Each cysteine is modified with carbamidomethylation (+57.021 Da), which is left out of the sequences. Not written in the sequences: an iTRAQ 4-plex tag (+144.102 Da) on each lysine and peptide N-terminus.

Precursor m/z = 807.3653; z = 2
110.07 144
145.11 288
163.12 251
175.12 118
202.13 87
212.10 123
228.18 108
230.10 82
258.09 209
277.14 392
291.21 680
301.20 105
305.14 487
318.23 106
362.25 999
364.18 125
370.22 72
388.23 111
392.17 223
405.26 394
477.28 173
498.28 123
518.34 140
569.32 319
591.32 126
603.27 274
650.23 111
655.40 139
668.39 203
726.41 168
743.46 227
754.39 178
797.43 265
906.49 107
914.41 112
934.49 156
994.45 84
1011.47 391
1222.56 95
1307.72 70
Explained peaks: 362.25 y2, 291.21 y1, 305.14 b1, 277.14 a1, 1011.47 y7, 145.11 cleaved tag, 603.27 b4, 392.17 b2, 258.09 PC internal, 754.39 y5, 477.28 y3, 591.32 y4, 364.18 a2, 212.10 PN internal, 914.41 y6, 650.23 PCYND internal, 1222.56 y9, 994.45 y7-NH3, 230.10 PC-CO internal
Best candidate: CSPNPCYNDAK
Probability correct: 99%
Other candidates: -
Molecular formula: C61[13C]6H104N18[15N]2O22S2
Theoretical neutral mass: 1612.7217 Da
Error: -3.5 ppm
Matched intensity: 60%
Neutral mass: 1612.716 Da
Peptide ends: one end was not made by the enzyme

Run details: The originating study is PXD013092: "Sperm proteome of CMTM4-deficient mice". Organism of origin: Mus musculus. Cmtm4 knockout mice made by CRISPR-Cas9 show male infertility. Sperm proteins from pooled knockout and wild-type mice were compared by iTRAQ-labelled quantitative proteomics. Conditions of this sample: material: sperm; itraq mix: Cmtm4 knockout and wild type. The digesting enzyme was trypsin. Source instrument: Q Exactive.